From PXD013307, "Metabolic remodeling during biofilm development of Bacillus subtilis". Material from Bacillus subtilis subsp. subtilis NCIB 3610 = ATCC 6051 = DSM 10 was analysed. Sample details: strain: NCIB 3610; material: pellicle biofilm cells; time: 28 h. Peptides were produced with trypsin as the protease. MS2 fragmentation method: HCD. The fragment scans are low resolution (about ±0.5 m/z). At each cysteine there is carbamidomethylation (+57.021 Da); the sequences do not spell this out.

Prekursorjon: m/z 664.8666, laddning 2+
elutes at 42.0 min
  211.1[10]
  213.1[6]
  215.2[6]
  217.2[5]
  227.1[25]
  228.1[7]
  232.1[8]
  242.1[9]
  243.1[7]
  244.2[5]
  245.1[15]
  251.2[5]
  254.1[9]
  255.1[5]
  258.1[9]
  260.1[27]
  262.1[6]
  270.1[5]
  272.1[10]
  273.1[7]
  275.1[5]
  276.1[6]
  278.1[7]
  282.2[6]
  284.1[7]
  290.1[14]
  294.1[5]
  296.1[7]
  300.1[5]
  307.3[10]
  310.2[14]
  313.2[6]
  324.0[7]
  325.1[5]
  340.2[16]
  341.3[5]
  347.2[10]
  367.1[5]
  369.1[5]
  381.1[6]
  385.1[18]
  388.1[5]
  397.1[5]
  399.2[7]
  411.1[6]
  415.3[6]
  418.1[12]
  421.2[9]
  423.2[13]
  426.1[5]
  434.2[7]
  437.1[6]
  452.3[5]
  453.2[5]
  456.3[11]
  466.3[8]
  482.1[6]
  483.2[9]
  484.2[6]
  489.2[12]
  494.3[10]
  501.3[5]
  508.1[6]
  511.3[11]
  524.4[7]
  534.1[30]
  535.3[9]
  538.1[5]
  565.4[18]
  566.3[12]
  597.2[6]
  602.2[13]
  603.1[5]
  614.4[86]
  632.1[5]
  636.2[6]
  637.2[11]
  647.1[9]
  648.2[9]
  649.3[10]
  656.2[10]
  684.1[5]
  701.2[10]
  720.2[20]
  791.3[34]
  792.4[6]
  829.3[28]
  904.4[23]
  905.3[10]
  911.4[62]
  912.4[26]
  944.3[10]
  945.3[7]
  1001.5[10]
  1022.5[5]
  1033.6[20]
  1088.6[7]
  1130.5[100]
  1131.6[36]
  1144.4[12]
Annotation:
272.1	b3-H2O+
276.1	y2+
290.1	b3+
347.2	y3+
418.1	b4+ or y4+
456.3	y9++
489.2	y5+
602.2	y6+
603.1	y6+ M+1
701.2	y7+
911.4	y9+ or b9+
1022.5	y10-NH3+
Potential peptides:
1. SAMQPLVLAAAEK, probability 80%
Neutral mass: 1327.719 Da